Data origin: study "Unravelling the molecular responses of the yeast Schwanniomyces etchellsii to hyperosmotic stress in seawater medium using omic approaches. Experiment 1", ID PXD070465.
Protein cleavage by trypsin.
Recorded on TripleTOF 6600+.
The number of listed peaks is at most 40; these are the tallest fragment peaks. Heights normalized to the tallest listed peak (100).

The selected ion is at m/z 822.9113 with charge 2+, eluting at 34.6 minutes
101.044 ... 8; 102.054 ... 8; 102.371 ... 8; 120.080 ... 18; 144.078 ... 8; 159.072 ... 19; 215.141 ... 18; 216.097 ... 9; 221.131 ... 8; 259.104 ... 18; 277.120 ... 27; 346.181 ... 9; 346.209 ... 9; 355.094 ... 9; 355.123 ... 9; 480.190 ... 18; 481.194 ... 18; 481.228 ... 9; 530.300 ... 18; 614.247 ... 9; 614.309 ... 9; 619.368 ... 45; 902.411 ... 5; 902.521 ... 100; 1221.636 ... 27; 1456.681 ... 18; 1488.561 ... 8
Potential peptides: {"[Acetyl]-SFFGFDPSVPPHLR": "fairly confident, 90%"}
PTMs: acetylation on the N-terminus
Mass error: -1.0 ppm
Cleavages seen: 4 of 13
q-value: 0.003
Measured neutral mass: 1643.808 Da
Labelled peaks: y(5) 619.37, y(8) 902.52, y(11) 1221.64, b(2) 277.12, b(2)-H2O 259.10, a(1) 102.05, Imm-F 120.08